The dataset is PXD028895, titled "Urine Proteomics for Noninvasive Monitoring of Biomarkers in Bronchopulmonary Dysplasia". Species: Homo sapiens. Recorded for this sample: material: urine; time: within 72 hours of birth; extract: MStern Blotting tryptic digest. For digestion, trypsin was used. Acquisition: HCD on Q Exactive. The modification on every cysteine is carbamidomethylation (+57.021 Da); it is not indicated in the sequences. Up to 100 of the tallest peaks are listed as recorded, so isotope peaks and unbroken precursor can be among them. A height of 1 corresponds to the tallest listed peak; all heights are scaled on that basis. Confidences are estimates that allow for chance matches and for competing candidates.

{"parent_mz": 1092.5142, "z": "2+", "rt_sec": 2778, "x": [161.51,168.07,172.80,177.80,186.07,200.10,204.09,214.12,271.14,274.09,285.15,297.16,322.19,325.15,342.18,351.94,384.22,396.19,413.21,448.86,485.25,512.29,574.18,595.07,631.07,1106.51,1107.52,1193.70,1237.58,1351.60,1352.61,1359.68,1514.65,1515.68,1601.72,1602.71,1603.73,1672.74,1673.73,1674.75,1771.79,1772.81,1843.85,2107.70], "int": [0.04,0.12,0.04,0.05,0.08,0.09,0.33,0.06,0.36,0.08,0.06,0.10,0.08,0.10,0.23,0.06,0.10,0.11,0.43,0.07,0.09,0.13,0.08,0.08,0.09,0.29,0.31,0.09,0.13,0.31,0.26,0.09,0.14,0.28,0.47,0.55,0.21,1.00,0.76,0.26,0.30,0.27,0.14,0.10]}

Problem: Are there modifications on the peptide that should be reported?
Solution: No.

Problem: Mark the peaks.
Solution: 322.19 y2 +FR, 485.25 y3 +Y, 1106.51 y9, 1237.58 y10 +M, 1351.60 y11 +N, 1514.65 y12 +Y, 1601.72 y13 +S, 1672.74 y14 +A, 1771.79 y15 +V, 271.14 b3 +AAQ, 342.18 b4 +A, 413.21 b5 +A, 512.29 b6 +V, 325.15 b4-NH3, 396.19 b5-NH3, 200.10 int(AQ), 1107.52 y9 13C, 1352.61 y11 13C, 1602.71 y13 13C, 1673.73 y14 13C, 1674.75 y14 13C2

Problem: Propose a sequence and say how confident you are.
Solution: {"AAQAAVASYNMGSNSIYYFR": "99%"}

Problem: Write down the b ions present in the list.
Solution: b3, b4, b5 and b6.

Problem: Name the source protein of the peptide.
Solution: Cystatin-M (CST6, Q15828), residues 51 to 70.

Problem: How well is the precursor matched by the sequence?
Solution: The error is +1.5 ppm, given a calculated m/z of 1092.5126.